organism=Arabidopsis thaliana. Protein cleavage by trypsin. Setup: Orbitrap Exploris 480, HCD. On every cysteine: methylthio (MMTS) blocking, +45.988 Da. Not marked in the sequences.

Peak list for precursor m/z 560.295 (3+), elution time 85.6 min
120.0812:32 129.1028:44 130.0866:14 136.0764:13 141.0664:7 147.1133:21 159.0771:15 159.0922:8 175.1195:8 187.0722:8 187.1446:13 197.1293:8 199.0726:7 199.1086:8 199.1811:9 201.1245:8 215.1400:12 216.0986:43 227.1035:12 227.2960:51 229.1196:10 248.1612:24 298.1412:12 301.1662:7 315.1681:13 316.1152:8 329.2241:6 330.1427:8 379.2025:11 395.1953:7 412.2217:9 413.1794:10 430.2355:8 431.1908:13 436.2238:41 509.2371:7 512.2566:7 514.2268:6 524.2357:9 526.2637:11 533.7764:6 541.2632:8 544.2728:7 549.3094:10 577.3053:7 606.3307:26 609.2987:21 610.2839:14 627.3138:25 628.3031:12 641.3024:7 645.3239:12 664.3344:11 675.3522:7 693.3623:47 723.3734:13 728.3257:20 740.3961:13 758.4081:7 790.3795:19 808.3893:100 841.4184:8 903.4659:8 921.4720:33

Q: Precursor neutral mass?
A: 1677.863 Da, found by subtracting 1.00728 from the m/z and multiplying the difference by 3.

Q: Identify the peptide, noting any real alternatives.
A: TNNTLTIIDSGIGMTK [99%]

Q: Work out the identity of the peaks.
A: y8 = 808.3893 | y7 = 693.3623 | y1-H2O = 129.1028 | b2 = 216.0986 | y4 = 436.2238 | y9 = 921.4720 | y6 = 606.3307 | b6-H2O = 627.3138 | y2 = 248.1612 | y1 = 147.1133 | y8-H2O = 790.3795 | y1-NH3 = 130.0866 | b4 = 431.1908 | internal-SGIG = 315.1681 | internal-TL-CO = 187.1446 | b7-H2O = 740.3961 | internal-TL = 215.1400 | b6 = 645.3239 | b5-H2O = 526.2637 | y3 = 379.2025 | b4-H2O = 413.1794 | internal-ID = 229.1196 | y5 = 549.3094 | b3 = 330.1427 | internal-ID-CO = 201.1245 | internal-TL-H2O = 197.1293 | y9-H2O = 903.4659 | b5 = 544.2728 | b2-NH3 = 199.0726 | b7 = 758.4081 | y7-H2O = 675.3522